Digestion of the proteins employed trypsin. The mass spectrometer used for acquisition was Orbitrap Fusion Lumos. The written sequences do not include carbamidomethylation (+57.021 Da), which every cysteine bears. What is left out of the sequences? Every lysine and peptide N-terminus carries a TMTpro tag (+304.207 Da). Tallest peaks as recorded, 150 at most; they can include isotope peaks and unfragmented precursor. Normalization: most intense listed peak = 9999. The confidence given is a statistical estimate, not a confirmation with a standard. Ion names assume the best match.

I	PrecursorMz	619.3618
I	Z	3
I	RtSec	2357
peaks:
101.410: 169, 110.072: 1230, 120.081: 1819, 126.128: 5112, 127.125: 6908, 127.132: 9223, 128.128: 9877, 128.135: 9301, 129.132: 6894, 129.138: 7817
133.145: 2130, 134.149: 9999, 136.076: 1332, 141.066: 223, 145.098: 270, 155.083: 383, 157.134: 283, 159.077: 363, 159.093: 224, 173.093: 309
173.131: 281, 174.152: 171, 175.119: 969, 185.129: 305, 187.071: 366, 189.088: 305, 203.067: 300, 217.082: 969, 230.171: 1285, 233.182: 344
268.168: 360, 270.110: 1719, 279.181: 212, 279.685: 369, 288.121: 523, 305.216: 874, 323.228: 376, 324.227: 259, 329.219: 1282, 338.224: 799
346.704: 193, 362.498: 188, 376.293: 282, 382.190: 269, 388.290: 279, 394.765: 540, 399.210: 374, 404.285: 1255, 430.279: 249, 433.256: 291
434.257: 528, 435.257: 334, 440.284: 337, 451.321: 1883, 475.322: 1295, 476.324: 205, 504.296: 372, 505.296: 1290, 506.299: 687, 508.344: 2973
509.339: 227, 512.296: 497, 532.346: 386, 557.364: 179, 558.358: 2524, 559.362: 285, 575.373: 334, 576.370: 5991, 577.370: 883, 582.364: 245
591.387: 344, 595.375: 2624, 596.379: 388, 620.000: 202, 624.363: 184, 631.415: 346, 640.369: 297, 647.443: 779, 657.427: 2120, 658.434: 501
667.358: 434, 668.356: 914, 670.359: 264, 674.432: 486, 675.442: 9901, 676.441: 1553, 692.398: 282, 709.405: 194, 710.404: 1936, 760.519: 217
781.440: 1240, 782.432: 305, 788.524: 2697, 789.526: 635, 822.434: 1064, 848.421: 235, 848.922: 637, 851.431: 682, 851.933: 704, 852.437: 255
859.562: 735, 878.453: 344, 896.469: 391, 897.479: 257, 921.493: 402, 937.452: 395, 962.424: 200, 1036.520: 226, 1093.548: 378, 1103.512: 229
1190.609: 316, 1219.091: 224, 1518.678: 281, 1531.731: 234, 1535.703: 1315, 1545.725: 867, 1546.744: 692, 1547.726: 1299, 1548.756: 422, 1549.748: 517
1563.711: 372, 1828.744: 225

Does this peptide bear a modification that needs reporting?
No, none.

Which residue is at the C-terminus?
Lysine, K.

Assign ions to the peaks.
y1 (451.321) | y2 (508.344) | y3 (595.375) | y4 (710.404) | y5 (781.440) | y6 (896.469) | b1 (404.285) | b2 (475.322) | b3 (576.370) | b4 (675.442) | b5 (788.524) | b6 (859.562) | y3-H2O (577.370) | y4-H2O (692.398) | y4-H2O 2+ (346.704) | y6-H2O (878.453) | b3-H2O (558.358) | b4-H2O (657.427) | a1 (376.293) | a4 (647.443) | int. AT-CO (145.098) | int. AT-H2O (155.083) | int. LA-CO (157.134) | int. DA-CO (159.077) | int. AT (173.093) | int. LA (185.129) | int. DA (187.071) | int. TD-CO (189.088) | int. DS (203.067) | int. TD (217.082) | int. ATD-H2O (270.110) | int. ATD (288.121) | whole tag (305.216) | reporter (126.128) | reporter (127.125) | reporter (127.132) | reporter (128.128) | reporter (128.135) | reporter (129.132) | reporter (129.138) | reporter (133.145) | reporter (134.149) | b2 isotope (476.324) | b3-H2O isotope (559.362) | y3 isotope (596.379) | b4-H2O isotope (658.434) | b4 isotope (676.441) | b5 isotope (789.526) | y6 isotope (897.479)

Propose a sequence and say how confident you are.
{"VATVLATDADSGK": "very high"}

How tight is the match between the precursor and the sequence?
The mass error is +4.7 ppm, as the calculated m/z is 619.3589.

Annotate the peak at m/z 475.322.
The peak at m/z 475.322 is b2: the first 2 residues (VA), charge 1+.

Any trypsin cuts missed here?
No missed sites.